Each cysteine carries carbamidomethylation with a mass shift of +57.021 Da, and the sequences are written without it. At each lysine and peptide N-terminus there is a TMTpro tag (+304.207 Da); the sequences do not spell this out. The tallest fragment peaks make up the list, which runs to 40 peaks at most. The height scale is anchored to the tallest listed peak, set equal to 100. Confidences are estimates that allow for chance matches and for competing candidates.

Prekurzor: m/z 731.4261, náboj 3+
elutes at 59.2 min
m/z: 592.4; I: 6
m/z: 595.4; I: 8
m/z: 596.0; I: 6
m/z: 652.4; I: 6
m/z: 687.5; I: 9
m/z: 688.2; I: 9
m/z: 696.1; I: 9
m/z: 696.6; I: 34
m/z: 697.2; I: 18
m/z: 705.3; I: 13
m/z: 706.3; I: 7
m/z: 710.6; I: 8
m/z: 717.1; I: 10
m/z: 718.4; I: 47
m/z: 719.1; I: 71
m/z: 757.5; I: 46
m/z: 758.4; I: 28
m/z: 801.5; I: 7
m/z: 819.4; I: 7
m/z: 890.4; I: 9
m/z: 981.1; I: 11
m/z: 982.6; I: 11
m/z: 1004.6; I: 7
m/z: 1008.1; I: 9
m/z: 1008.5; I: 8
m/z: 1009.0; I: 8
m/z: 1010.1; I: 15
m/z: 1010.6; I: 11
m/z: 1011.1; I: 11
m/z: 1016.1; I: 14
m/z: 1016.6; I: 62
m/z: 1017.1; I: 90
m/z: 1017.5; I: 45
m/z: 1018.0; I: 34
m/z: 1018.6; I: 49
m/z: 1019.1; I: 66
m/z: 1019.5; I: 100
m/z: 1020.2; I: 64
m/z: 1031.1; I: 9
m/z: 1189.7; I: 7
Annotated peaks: b(8)^2+ at 718.4, y(7) at 757.5, y(7) M+1 at 758.4, b(14)^2+ at 1010.1, y(10)^2+ at 687.5, b(6) at 890.4, y(8)^2+ at 595.4, b(5) at 819.4, y(8) at 1189.7, b(3) at 592.4, y(9)^2+ at 652.4
Candidate peptides:
1. SAENLALKPVNGTNR (prob. 0.99)
Mods: only the fixed ones
Chemical formula: C82[13C]14H164N24[15N]4O29
Calculated monoisotopic mass: 2191.2570 Da
Precursor error: -0.2 ppm
Share of listed intensity explained: 19%
Cleavages seen: 6 of 14
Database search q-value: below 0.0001
Observed mass: 2191.256 Da
Residues whose order the peaks leave open: S1-E3, N4-L5, P9-N14

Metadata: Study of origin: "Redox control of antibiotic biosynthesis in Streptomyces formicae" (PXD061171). Source organism: Streptomyces formicae. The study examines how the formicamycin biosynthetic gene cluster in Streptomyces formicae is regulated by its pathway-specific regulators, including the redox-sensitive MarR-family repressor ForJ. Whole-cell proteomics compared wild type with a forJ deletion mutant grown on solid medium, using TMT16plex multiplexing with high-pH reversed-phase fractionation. Proteolytic enzyme: trypsin. The fragmentation method was CID, and the measurements were made on Orbitrap Eclipse. MS2 resolution: low (0.5 m/z tolerance).